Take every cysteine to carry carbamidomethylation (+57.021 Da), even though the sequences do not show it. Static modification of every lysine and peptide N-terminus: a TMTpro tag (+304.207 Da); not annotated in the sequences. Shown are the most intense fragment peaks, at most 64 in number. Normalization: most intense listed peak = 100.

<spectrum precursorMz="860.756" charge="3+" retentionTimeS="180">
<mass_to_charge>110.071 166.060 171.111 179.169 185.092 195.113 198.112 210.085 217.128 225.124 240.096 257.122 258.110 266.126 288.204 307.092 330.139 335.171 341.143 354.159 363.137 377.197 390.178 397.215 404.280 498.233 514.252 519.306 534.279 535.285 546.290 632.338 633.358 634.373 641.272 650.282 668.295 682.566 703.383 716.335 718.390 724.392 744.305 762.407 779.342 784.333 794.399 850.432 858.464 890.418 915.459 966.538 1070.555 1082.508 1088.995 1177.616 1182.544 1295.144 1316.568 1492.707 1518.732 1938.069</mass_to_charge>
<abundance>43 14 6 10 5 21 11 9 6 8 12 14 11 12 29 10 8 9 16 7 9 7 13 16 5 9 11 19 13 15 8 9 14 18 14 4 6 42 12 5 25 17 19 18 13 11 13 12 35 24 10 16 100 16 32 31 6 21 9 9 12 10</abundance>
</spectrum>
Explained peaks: {"imm H": 110.071, "y2": 288.204, "int QNS": 330.139, "int PDQ": 341.143, "b1": 404.280, "b2": 519.306, "y4": 546.290, "b3": 633.358, "y7": 858.464, "y15 2+": 890.418, "y9": 1070.555, "b17 2+": 1082.508, "y19 2+": 1088.995, "b11-H2O": 1492.707, "y13-H2O": 1518.732}
Peptide call: VDNAPDQQNSHPDLAQEEIR (probable, 90%)
Modifications: only the fixed ones
Molecular formula: C101[13C]7H171N31[15N]2O40
Monoisotopic mass: 2579.2537 Da
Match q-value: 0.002
Species: Homo sapiens
Observed mass: 2579.246 Da
Residues the ladder does not order: A4-P5, D6-H11, P12-D13, L14-Q16, I19-R20

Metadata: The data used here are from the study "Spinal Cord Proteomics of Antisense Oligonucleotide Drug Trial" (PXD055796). The sample comes from Homo sapiens. Conditions of this sample: run type: fraction series; material: spinal cord tissue; extract: high-pH reversed-phase peptide fraction; fraction: 23. The protease here was trypsin. Acquisition details: instrument Orbitrap Astral, fragmentation HCD.